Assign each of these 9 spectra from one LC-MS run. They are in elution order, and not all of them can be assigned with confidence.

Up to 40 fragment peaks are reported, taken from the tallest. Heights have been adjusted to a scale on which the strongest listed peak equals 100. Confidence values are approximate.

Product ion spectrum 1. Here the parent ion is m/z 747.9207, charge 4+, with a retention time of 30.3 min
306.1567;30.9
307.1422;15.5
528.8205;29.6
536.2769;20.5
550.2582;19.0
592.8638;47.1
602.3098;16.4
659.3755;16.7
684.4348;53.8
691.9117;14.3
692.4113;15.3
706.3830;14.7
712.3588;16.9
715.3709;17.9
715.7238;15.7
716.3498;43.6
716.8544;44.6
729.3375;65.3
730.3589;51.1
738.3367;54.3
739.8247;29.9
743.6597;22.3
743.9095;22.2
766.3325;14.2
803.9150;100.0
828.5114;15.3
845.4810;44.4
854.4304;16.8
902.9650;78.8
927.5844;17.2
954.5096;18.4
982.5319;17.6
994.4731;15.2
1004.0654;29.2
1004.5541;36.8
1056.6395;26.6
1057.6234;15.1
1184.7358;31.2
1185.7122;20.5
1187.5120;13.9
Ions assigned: y6 at 659.3755 | y8 at 845.4810 | y9 at 982.5319 | y17(2+) at 803.9150 | y17(3+) at 536.2769 | y18(2+) at 854.4304 | y19(2+) at 902.9650 | y19(3+) at 602.3098 | b7 at 828.5114 | b8 at 927.5844 | b9 at 1056.6395 | b9(2+) at 528.8205 | b10 at 1184.7358 | b10(2+) at 592.8638 | b12(2+) at 691.9117 | b20(2+) at 1004.0654 | p-NH3(4+) at 743.6597 | b12(2+)+i at 692.4113 | p-NH3(4+)+i at 743.9095
Sequence: KPVRPHIVEKPTPSGPSGAAHVSGSQIVR
Confidence: 90%
Next best: none found
Elemental formula: C131H218N42O38; Calculated monoisotopic mass: 2987.6417 Da; Precursor error: +4.0 ppm; Intensity explained: 49%; Measured neutral mass: 2987.654 Da; Order not shown by the fragments: K1-I7, P13-A20, V22-S23, G24-R29

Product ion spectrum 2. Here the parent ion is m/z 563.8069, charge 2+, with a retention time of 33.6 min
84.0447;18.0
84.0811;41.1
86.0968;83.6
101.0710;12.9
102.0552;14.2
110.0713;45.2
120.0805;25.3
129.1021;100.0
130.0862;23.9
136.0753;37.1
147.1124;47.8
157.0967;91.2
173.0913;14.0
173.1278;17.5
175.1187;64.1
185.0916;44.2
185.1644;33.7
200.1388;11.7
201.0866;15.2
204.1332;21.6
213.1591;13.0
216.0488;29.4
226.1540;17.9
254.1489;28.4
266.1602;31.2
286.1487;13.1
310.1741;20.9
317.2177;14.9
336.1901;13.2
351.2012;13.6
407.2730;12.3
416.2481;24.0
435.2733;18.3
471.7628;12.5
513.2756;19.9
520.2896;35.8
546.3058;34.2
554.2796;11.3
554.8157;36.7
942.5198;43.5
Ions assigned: y1 at 147.1124 | y4 at 416.2481 | y9 at 942.5198 | y9(2+) at 471.7628 | y10(2+) at 520.2896 | b2 at 185.0916 | y1-H2O at 129.1021 | y1-NH3 at 130.0862 | a2 at 157.0967 | a3 at 254.1489 | Q-NH3 immonium at 84.0447 | K-NH3 immonium at 84.0811 | L/I immonium at 86.0968 | Q immonium at 101.0710
Sequence: SPPSLQTPATK
Confidence: 90%
Next best: none found
Elemental formula: C49H83N13O17; Calculated monoisotopic mass: 1125.6030 Da; Precursor error: -3.3 ppm; Intensity explained: 50%; Measured neutral mass: 1125.599 Da; Order not shown by the fragments: P3-T7, P8-T10

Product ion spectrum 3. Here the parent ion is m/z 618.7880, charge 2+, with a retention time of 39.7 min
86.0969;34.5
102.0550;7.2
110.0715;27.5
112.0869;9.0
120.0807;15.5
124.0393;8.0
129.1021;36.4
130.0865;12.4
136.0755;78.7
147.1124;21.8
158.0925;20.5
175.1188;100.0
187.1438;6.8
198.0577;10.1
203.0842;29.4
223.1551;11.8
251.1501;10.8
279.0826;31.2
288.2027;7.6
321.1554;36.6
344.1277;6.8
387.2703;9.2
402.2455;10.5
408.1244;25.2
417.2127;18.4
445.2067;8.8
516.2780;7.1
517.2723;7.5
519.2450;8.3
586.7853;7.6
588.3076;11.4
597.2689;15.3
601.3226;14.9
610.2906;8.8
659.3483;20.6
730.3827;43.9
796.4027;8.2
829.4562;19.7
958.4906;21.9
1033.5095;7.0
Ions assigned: y1 at 175.1188 | y3 at 402.2455 | y4 at 517.2723 | y5 at 588.3076 | y6 at 659.3483 | y7 at 730.3827 | y8 at 829.4562 | y9 at 958.4906 | b2 at 279.0826 | b3 at 408.1244 | y1-NH3 at 158.0925 | b3-CH4SO at 344.1277 | p-CH4SO(2+) at 586.7853 | E immonium at 102.0550 | R-NH3 immonium at 112.0869
Sequence: M[Oxidation]MEVAAADVQR
Confidence: 60%
Next best: MM[Oxidation]EVAAADVQR, probability 40%
Same sequence; the site is what is uncertain.
Measured neutral mass: 1235.561 Da

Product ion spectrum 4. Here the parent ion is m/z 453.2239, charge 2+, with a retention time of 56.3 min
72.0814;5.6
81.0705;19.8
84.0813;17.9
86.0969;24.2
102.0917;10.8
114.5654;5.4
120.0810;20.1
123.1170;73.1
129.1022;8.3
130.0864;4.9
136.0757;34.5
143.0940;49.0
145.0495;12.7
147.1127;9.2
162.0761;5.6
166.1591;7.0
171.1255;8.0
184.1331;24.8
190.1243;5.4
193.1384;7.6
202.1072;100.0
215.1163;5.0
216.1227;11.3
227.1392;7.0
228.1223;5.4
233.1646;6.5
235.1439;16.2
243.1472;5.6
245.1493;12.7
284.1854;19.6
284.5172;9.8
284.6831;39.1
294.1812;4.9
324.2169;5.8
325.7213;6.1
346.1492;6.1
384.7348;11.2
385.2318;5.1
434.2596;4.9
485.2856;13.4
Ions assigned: y1 at 147.1127 | y2 at 294.1812 | y1-H2O at 129.1022 | y1-NH3 at 130.0864 | a2 at 235.1439 | V immonium at 72.0814 | K-NH3 immonium at 84.0813 | F immonium at 120.0810 | Y immonium at 136.0757
Sequence: YVSDFFK
Confidence: 90%
Next best: none found
Elemental formula: C45H60N8O12; Calculated monoisotopic mass: 904.4331 Da; Precursor error: +0.2 ppm; Intensity explained: 19%; Measured neutral mass: 904.433 Da; Order not shown by the fragments: Y1-F5

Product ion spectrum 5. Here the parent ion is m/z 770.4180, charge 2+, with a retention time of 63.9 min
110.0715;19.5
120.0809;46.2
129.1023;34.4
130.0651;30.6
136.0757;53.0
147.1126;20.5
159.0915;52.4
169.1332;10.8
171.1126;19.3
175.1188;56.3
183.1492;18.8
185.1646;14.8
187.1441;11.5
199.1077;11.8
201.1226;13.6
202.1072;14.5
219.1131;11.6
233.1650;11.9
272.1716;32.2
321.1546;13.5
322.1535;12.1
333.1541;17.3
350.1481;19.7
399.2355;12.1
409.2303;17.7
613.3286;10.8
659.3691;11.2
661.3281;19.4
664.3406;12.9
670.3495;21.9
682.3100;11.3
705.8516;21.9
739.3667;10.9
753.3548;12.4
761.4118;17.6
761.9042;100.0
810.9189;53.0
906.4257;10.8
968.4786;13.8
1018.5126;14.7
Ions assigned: y1 at 175.1188 | b3 at 399.2355 | b9 at 1018.5126 | y2-NH3 at 321.1546 | p-H2O(2+) at 761.4118 | p-NH3(2+) at 761.9042 | internal NFA at 333.1541 | F immonium at 120.0809 | Y immonium at 136.0757
Sequence: RLENFASLSALYR
Confidence: 90%
Next best: none found
Elemental formula: C69H110N20O20; Calculated monoisotopic mass: 1538.8205 Da; Precursor error: +0.6 ppm; Intensity explained: 36%; Measured neutral mass: 1538.821 Da; Order not shown by the fragments: R1-E3, N4-S9, A10-Y12

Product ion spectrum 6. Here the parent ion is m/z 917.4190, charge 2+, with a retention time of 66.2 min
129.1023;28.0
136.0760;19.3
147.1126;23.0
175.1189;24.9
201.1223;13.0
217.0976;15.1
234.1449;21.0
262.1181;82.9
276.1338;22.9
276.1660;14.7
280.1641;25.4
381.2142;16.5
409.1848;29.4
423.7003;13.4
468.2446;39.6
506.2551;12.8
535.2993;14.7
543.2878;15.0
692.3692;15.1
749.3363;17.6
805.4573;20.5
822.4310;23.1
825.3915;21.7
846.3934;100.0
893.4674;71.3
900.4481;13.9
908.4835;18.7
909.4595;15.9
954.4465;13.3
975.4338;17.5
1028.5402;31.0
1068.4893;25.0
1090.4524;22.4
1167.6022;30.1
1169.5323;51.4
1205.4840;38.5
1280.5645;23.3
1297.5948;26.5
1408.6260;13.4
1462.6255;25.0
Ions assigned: y1 at 147.1126 | y2 at 234.1449 | y3 at 381.2142 | y4 at 468.2446 | y7 at 825.3915 | y8 at 954.4465 | y9 at 1068.4893 | y10 at 1169.5323 | y11 at 1297.5948 | b2 at 262.1181 | b3 at 409.1848 | y1-H2O at 129.1023 | y6-H2O at 692.3692 | y11-NH3 at 1280.5645 | y12-NH3 at 1408.6260 | b6-NH3 at 749.3363
Sequence: FNFQQTNEDELSFSK
Confidence: 99%
Next best: none found
Elemental formula: C81H116N20O29; Calculated monoisotopic mass: 1832.8217 Da; Precursor error: +0.9 ppm; Intensity explained: 42%; Measured neutral mass: 1832.823 Da; Order not shown by the fragments: F1-N2, D9-L11

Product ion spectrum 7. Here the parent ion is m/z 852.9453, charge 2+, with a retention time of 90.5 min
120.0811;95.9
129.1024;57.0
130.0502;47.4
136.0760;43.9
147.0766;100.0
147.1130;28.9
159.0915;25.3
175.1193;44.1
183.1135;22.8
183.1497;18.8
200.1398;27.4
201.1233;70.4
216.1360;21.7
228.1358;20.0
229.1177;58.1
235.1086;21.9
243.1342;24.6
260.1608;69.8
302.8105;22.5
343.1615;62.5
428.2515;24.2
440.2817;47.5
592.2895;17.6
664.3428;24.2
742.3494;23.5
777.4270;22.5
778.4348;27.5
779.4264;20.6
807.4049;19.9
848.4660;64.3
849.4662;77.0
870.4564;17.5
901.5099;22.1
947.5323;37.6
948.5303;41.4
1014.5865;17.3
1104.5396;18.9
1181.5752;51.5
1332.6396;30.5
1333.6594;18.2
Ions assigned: y1 at 147.0766 | y2 at 260.1608 | b2 at 229.1177 | b11 at 1332.6396 | y1-NH3 at 130.0502 | y2-NH3 at 243.1342 | y13-H2O(2+) at 779.4264 | b8-H2O at 870.4564 | a2 at 201.1233 | F immonium at 120.0811 | W immonium at 159.0915
Sequence: EVFSKPISWEELLQ
Confidence: 90%
Next best: none found
Elemental formula: C80H121N17O24; Calculated monoisotopic mass: 1703.8770 Da; Precursor error: -0.6 ppm; Intensity explained: 37%; Measured neutral mass: 1703.876 Da; Order not shown by the fragments: E1-V2, F3-E11

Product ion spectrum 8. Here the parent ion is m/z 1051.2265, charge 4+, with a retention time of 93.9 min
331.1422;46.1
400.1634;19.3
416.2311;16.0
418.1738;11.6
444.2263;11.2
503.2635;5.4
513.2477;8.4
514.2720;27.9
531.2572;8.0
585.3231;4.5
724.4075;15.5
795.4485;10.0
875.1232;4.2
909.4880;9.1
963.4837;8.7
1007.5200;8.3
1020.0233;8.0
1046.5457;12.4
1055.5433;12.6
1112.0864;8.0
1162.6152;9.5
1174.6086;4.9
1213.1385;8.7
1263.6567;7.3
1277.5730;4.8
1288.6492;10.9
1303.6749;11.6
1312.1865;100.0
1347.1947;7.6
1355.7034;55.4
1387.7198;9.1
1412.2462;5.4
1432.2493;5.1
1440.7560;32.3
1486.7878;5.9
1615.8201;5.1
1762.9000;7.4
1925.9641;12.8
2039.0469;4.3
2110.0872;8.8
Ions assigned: y10 at 1277.5730
Sequence: TSSTLSYDIHYWIGQDSSQDEQGAAAIYTTQMDDYLK
Confidence: 60%
Next best: other, probability 40%
Measured neutral mass: 4200.877 Da
Likely co-fragmented peptide: IC[Carbamidomethyl]GLSPTTTLAIYFEVVNQHNAPIPQGGR, charge 3, m/z 1051.87; its peaks: b3 at 331.1422 | b4 at 444.2263 | y5 at 514.2720 | b5 at 531.2572 | y7 at 724.4075 | y8 at 795.4485 | y9 at 909.4880 | y10 at 1046.5457 | y11 at 1174.6086 | y12 at 1288.6492 | y13 at 1387.7198 | y14 at 1486.7878 | y15 at 1615.8201 | y16 at 1762.9000 | y17 at 1925.9641 | y18 at 2039.0469 | y19 at 2110.0872

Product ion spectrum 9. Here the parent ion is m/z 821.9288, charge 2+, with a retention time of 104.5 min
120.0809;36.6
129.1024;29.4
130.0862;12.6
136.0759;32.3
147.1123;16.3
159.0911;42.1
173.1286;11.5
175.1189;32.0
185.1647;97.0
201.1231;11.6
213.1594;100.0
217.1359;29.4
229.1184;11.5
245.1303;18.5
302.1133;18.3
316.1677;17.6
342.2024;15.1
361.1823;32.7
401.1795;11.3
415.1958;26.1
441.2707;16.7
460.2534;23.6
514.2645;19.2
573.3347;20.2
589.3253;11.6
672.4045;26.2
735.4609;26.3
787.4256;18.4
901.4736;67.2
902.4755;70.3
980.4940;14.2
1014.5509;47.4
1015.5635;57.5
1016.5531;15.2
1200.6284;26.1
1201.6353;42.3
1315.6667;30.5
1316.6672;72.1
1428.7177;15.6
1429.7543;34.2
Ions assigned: y5 at 589.3253 | y8 at 980.4940 | b2 at 245.1303 | b3 at 316.1677 | a2 at 217.1359 | Y immonium at 136.0759
Sequence: MLAAYLYEVSQLKN
Confidence: 90%
Next best: none found
Elemental formula: C75H119N17O22S; Calculated monoisotopic mass: 1641.8436 Da; Precursor error: -0.4 ppm; Intensity explained: 10%; Measured neutral mass: 1641.843 Da; Order not shown by the fragments: M1-L2, A4-L6, Y7-V9, S10-N14
Likely co-fragmented peptide: VLIDWINDVLVGER, charge 2, m/z 820.95; its peaks: y1 at 175.1189 | b2 at 213.1594 | y3 at 361.1823 | b4 at 441.2707 | y4 at 460.2534 | y5 at 573.3347 | y6 at 672.4045 | y7 at 787.4256 | y8 at 901.4736 | y9 at 1014.5509 | y11 at 1315.6667

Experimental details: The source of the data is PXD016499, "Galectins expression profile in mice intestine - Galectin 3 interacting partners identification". The sample material stems from Mus musculus. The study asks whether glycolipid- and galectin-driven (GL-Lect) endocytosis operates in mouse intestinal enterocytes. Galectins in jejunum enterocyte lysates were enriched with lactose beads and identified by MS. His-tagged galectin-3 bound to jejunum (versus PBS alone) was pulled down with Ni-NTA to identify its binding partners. Recorded for this sample: strain: C57BL/6; material: jejunum enterocytes. Protein digestion was performed with trypsin. The experiment used HCD for fragmentation.